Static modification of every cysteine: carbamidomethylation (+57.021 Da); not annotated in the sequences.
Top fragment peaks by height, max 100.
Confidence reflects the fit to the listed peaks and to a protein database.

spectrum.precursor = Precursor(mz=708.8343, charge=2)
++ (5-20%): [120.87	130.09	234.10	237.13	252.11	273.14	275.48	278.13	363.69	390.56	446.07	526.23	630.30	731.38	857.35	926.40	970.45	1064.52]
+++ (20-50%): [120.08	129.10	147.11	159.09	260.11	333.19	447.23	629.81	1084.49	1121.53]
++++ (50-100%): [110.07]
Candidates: {"GTHGS(fo)FANGINWK": "very likely, 85%"}
Modified residues: formylation on S5; Elemental formula: C63H89N19O19; Monoisotopic mass: 1415.6582 Da; Bond coverage: 8 of 12; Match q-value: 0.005; Source protein: Ficolin-2 (FCN2, Q15485); Taxon: Homo sapiens; Precursor neutral mass: 1415.654 Da; Residues the ladder does not order: G1-T2, S5-A7, N8-G9
Fragment assignments:
imm H: 110.07
imm W: 159.09
y10: 1121.53
y1-H2O: 129.10
imm F: 120.08
y3: 447.23
y1: 147.11
y2: 333.19
y11++: 629.81
b11: 1084.49
b3-H2O: 278.13
y1-NH3: 130.09
b10: 970.45
y9: 1064.52
b9: 857.35
y6: 731.38

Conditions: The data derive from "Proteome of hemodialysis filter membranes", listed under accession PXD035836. This sample is of Homo sapiens origin. Sample details: material: hemodialysis membrane eluate; clinical group: end stage renal disease; treatment: hemodialysis; extract: chaotropic buffer elution; time: day 9; method: Orbitrap Exploris 480 with FAIMS. The digesting enzyme was trypsin. Fragmented by HCD.